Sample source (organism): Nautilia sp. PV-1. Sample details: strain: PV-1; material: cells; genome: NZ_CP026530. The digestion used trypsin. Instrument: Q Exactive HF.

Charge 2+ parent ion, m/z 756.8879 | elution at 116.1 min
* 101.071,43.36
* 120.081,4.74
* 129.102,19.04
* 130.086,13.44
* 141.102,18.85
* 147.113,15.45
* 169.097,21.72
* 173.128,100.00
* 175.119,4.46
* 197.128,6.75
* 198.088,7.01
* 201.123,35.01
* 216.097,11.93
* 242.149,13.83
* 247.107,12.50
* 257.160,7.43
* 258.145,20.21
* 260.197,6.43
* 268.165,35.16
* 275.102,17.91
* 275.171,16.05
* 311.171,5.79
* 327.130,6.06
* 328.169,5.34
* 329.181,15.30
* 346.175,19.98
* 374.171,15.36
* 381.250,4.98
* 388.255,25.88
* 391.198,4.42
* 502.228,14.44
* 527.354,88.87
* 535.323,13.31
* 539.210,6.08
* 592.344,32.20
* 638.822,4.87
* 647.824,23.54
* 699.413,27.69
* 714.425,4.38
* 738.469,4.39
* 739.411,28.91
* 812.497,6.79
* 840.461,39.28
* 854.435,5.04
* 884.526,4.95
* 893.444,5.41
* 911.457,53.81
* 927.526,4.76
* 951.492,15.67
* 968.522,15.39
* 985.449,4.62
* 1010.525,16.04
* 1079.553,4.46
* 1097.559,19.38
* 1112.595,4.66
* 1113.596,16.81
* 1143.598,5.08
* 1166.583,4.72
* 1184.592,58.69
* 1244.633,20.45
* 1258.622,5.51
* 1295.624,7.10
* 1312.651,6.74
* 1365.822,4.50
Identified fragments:
147.113  y1
275.171  y2
388.255  y3
535.323  y4
592.344  y5
739.411  y6
840.461  y7
968.522  y8
1097.559  y9
1184.592  y10
1312.651  y11
201.123  b2
329.181  b3
129.102  y1-H2O
130.086  y1-NH3
257.160  y2-H2O
258.145  y2-NH3
951.492  y8-NH3
1079.553  y9-H2O
1166.583  y10-H2O
1295.624  y11-NH3
647.824  y11-H2O++
311.171  b3-H2O
173.128  a2
198.088  QS-H2O internal
216.097  QS internal
242.149  LQ internal
101.071  immonium Q
120.081  immonium F
ID: SLQSEQTFGFLQK (confident, 99%)
Precursor mass error: -0.5 ppm
Intensity explained: 56%
Backbone bonds with an ion: 11 of 12
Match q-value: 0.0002